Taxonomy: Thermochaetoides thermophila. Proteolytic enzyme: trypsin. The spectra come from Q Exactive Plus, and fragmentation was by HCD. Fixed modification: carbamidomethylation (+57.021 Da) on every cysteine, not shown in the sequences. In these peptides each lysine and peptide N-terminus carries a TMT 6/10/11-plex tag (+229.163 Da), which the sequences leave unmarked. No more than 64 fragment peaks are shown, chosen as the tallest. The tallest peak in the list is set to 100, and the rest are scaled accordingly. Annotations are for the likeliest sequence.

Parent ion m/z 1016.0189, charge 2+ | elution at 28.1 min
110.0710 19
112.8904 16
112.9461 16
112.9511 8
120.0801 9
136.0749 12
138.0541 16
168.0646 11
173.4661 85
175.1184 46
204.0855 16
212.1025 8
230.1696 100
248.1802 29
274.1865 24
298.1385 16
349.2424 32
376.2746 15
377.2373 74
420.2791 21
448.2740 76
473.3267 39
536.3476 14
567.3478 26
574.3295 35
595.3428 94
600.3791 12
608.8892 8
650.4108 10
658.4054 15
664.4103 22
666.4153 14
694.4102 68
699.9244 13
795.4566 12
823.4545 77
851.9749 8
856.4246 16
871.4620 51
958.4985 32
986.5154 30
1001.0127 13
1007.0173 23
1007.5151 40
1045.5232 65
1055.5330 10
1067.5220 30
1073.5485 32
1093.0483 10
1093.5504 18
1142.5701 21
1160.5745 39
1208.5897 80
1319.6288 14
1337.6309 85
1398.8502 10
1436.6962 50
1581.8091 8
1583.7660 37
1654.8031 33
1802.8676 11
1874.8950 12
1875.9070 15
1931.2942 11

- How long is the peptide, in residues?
  17 residues in total.

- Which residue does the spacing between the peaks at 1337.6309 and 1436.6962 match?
  The gap equals 99.0653 and corresponds to valine (V), which has a residue mass of 99.0684.

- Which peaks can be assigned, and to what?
  y1	175.12
y2	274.19
y6	574.33
y9	871.46
y10	958.50
y11	1045.52
y12	1208.59
y13	1337.63
y14	1436.70
y15	1583.77
y16	1654.80
b1	377.24
b2	448.27
b3	595.34
b4	694.41
b5	823.45
b6	986.52
b7	1073.55
b8	1160.57
y13-H2O	1319.63
b7-H2O	1055.53
b8-H2O	1142.57
a1	349.24
a2	420.28
a3	567.35
a4	666.42
a5	795.46
parent-H2O++	1007.02
parent-NH3++	1007.52
int PAE	298.14
immonium F	120.08
immonium Y	136.07
whole tag	230.17

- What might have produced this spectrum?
  FAFVEYSSPAEASAAVR
Probability: 0.99